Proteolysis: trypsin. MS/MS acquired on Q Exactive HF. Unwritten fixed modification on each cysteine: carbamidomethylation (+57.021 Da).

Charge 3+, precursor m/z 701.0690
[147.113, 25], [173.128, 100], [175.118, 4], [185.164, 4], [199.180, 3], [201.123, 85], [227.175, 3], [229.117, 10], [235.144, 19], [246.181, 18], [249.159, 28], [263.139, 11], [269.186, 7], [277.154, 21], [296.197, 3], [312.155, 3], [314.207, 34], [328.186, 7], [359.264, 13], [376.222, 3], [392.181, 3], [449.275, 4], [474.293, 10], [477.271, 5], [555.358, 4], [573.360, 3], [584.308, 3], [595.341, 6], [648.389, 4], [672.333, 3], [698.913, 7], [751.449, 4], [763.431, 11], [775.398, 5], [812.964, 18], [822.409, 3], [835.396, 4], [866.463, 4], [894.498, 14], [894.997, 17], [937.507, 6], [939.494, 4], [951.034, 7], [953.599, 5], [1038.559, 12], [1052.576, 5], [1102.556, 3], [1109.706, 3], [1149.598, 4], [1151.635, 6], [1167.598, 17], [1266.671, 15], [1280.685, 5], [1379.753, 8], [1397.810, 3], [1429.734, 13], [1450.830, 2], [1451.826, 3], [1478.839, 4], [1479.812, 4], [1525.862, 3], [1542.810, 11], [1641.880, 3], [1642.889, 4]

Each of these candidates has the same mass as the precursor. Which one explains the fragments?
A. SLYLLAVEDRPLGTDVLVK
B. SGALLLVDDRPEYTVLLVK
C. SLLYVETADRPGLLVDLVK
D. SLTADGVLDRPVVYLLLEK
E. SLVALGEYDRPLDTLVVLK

Choice C (SLLYVETADRPGLLVDLVK). Matched b and y ion counts: 8 for A, 6 for B, 18 for C, 3 for D and 5 for E.

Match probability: 99%
Peak annotations:
| m/z | ion |
|---|---|
| 147.11 | y(1) |
| 173.13 | a(2) |
| 199.18 | int. LL-CO |
| 201.12 | b(2) |
| 227.18 | int. LL |
| 229.12 | int. VE |
| 235.14 | int. YV-CO |
| 246.18 | y(2) |
| 249.16 | int. LY-CO |
| 263.14 | int. YV |
| 277.15 | int. LY |
| 296.20 | b(3)-H2O |
| 314.21 | b(3) |
| 328.19 | int. LVD |
| 359.26 | y(3) |
| 376.22 | int. LYV |
| 392.18 | int. YVE |
| 449.28 | a(4) |
| 474.29 | y(4) |
| 477.27 | b(4) |
| 555.36 | y(10) 2+ |
| 573.36 | y(5) |
| 595.34 | int. PGLLVD |
| 648.39 | y(12) 2+ |
| 698.91 | y(13) 2+ |
| 763.43 | y(14) 2+ |
| 812.96 | y(15) 2+ |
| 894.50 | y(16) 2+ |
| 895.00 | y(16) 2+ iso1 |
| 951.03 | y(17) 2+ |
| 953.60 | y(9) |
| 1109.71 | y(10) |
| 1525.86 | y(14) |